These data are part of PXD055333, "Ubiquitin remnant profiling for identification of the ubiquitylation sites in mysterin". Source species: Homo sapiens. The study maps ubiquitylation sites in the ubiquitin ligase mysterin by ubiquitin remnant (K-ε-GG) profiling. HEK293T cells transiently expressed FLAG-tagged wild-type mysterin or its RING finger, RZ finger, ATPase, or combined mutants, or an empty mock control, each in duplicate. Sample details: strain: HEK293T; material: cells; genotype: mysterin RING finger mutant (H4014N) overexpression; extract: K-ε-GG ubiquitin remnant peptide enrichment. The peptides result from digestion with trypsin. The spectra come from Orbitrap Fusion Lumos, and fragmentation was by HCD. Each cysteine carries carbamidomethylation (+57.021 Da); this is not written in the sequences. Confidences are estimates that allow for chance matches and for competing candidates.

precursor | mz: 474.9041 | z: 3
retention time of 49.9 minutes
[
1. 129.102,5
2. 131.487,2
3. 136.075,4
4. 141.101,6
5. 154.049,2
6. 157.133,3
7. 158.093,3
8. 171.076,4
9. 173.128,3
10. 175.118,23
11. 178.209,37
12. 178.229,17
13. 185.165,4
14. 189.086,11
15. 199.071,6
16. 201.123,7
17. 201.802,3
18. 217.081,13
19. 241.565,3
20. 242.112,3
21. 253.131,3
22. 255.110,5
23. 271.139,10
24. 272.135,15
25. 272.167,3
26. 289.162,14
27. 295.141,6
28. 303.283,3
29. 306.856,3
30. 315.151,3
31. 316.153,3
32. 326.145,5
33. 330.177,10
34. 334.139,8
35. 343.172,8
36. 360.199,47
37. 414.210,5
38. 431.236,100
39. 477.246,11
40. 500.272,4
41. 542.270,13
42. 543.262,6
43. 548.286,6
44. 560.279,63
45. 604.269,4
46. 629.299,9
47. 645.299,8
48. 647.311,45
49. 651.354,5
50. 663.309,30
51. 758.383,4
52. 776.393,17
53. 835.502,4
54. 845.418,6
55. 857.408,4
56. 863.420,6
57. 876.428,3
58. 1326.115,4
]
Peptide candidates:
1) SK(gg)FADLSEAANR 0.99
PTMs: a diglycine remnant of ubiquitin on K2
Theoretical neutral mass: 1421.6899 Da
Order not shown by the fragments: S1-K2
Peak labels: y1-NH3 158.093 | int. LS-CO 173.128 | y1 175.118 | int. SE-CO 189.086 | int. SE-H2O 199.071 | int. LS 201.123 | int. SE 217.081 | y2-NH3 272.135 | y2 289.162 | y6-H2O 2+ 315.151 | int. DLS 316.153 | b2 330.177 | int. FAD 334.139 | y3-NH3 343.172 | y3 360.199 | y4-NH3 414.210 | y4 431.236 | b3 477.246 | y5-H2O 542.270 | b4 548.286 | y5 560.279 | y6-H2O 629.299 | b5-H2O 645.299 | y6 647.311 | b5 663.309 | b6-H2O 758.383 | b6 776.393 | b7-H2O 845.418 | y8-H2O 857.408 | b7 863.420